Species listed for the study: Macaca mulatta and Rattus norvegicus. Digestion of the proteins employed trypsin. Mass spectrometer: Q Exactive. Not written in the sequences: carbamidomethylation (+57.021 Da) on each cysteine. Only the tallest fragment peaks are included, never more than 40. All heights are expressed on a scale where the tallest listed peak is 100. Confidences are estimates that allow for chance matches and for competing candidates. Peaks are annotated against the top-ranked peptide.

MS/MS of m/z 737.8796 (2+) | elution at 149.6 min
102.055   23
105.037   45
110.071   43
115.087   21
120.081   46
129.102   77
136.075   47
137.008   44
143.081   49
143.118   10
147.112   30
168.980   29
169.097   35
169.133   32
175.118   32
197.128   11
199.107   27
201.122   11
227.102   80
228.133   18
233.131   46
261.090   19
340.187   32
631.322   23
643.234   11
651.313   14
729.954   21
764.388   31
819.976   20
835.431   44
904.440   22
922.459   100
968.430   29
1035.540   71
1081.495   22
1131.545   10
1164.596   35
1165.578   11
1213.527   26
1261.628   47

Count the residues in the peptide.
14 residues in total.

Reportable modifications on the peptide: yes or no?
No, nothing to report.

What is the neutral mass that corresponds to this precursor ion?
From (m/z − 1.00728) × 2 we get 1473.745 Da.

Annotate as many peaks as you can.
y1 175.118 | y5 651.313 | y6 764.388 | y7 835.431 | y8 922.459 | y9 1035.540 | y10 1164.596 | y11 1261.628 | y11²⁺ 631.322 | b2 143.081 | y8-H2O 904.440 | a2 115.087 | PEL internal 340.187 | immonium E 102.055 | immonium F 120.081

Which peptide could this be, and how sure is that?
AAAPELSALEEAFR
Match probability: 99%